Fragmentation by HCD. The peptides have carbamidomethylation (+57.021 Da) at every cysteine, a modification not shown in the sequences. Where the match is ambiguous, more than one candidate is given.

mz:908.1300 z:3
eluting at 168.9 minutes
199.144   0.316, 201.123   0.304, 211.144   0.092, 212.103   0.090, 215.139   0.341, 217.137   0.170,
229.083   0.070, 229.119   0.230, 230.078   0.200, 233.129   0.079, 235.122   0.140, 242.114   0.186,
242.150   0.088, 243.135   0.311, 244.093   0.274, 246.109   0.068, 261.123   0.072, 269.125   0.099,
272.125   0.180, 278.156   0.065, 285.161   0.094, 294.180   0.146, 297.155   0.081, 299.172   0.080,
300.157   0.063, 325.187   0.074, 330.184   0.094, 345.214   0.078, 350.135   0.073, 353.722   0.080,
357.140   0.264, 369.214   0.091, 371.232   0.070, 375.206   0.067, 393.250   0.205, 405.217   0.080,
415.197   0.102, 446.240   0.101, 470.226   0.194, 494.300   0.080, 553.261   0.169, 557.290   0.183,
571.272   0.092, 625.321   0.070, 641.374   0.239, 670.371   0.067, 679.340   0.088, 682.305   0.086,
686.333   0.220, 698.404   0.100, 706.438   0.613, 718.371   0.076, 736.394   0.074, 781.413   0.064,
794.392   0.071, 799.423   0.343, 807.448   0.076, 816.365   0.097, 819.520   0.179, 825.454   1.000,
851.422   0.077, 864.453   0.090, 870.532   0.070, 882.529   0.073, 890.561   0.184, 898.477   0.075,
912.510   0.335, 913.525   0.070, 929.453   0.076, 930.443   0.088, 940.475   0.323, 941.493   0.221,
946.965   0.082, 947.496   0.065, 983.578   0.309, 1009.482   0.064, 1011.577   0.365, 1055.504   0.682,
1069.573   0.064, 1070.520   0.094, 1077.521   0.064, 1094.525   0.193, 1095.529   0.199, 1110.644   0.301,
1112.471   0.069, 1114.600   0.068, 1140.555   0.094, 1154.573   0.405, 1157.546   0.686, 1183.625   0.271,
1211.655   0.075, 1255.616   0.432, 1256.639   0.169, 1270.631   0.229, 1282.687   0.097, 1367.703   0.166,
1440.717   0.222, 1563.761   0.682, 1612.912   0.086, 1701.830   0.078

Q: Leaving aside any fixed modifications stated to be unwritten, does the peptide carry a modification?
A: No modifications to list.

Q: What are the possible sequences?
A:
* LEEGKEILVGDVGQTVDDPYATFVK (99%)

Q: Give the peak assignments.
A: 393.250 y3 +FVK, 494.300 y4 +T, 825.454 y7 +PYA, 940.475 y8 +D, 1055.504 y9 +D, 1154.573 y10 +V, 1255.616 y11 +T, 1440.717 y13 +GQ, 243.135 b2 +LE, 557.290 b5 +EGK, 686.333 b6 +E, 799.423 b7 +I, 912.510 b8 +L, 1011.577 b9 +V, 1183.625 b11 +GD, 1282.687 b12 +V, 670.371 b13(2+) +G, 807.448 y7-18, 781.413 b7-18, 1070.520 b20-18(2+), 215.139 a2, 983.578 a9, 272.125 int. VGD, 371.232 int. KEI

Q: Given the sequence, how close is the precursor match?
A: Since the calculated m/z is 908.1322, the error works out to -2.5 ppm.

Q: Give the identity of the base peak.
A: m/z 825.454: y7, the last 7 residues (PYATFVK), charge 1+.

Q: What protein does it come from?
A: Cofilin-1 (CFL1, P23528), residues 49 to 73.

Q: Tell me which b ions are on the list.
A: b2, b5, b6, b7, b8, b9, b11, b12 and b13.